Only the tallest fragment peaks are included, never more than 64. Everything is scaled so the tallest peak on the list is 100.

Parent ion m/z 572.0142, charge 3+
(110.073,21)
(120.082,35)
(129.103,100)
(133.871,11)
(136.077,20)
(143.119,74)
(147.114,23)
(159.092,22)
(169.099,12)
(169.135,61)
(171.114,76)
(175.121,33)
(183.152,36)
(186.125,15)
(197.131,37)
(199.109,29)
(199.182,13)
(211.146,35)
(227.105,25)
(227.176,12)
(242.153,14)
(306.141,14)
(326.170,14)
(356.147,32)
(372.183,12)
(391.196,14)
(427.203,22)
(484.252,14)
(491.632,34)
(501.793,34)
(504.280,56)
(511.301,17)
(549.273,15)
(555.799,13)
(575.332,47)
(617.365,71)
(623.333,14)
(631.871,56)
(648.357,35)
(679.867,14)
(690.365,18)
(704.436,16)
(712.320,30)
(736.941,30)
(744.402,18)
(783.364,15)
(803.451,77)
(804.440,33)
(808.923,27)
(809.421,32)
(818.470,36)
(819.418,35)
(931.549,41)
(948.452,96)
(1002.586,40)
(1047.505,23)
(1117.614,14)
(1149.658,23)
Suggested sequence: GLAPLLFALGIHHVGAK
ID confidence: 0.99
Mods: none
Formula: C82H132N22O18
Monoisotopic mass: 1713.0090 Da
Precursor mass error: +6.9 ppm
Share of listed intensity explained: 40%
Species: Acididesulfobacillus acetoxydans
Interpreted peaks: 110.073: H immonium, 120.082: F immonium, 129.103: y1-H2O, 143.119: a2, 147.114: y1, 171.114: b2, 242.153: b3, 491.632: y14+++, 501.793: y10++, 511.301: y5, 575.332: y11++, 631.871: y12++, 648.357: y6, 736.941: y14++, 818.470: y8, 931.549: y9, 1002.586: y10, 1149.658: y11

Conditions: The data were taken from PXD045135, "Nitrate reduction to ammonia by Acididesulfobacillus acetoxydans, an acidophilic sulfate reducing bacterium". Source species: Acididesulfobacillus acetoxydans. Sample conditions: strain: DSM 29876; material: cells; medium: anoxic basal medium with glycerol and yeast extract; time: mid-exponential phase; treatment: nitrate as electron acceptor (20 mM nitrate). The peptides come from proteins digested with trypsin. Fragmentation: HCD; instrument: Orbitrap Exploris 480.